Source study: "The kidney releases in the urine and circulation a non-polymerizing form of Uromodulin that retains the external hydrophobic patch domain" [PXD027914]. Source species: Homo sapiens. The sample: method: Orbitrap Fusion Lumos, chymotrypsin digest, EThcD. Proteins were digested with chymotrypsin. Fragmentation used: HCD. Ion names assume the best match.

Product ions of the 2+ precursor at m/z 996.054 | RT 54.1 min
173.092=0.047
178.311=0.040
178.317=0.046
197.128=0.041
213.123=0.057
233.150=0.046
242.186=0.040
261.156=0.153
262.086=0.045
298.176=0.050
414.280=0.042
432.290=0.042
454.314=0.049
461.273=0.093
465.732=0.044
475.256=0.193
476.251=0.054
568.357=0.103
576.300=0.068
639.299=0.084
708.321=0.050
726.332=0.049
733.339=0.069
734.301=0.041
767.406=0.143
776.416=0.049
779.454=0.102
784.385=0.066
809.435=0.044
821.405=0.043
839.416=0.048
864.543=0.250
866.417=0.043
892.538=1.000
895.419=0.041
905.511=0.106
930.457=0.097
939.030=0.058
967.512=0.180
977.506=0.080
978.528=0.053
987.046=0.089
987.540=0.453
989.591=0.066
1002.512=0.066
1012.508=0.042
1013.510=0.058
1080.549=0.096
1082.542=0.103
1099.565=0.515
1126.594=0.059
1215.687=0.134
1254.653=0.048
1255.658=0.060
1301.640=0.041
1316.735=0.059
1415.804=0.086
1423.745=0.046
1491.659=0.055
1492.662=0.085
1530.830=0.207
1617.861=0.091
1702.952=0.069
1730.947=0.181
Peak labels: [(242.19, "LK internal"), (261.16, "y2"), (454.31, "b4"), (461.27, "y4"), (568.36, "b5"), (576.30, "y5"), (639.30, "PPETVD internal"), (776.42, "y7"), (779.45, "b7"), (809.44, "b15++"), (864.54, "a8"), (892.54, "b8"), (987.05, "precursor-H2O++"), (987.54, "precursor-NH3++"), (989.59, "b9"), (1002.51, "y9"), (1082.54, "y10-NH3"), (1099.57, "y10"), (1215.69, "b11"), (1316.74, "b12"), (1415.80, "b13"), (1423.75, "y13"), (1530.83, "b14"), (1617.86, "b15"), (1702.95, "a16"), (1730.95, "b16")]
Possible identities:
* ILARNPNLPPETVDSLKN, probability 99%
Modifications: none
Chemical formula: C87H147N25O28
Explained intensity: 63%
Protein match: Apolipoprotein D (APOD, P05090)
Residues: 148-165
Neutral mass: 1990.093 Da
Order not shown by the fragments: I1-R4, P6-N7, P10-E11, K17-N18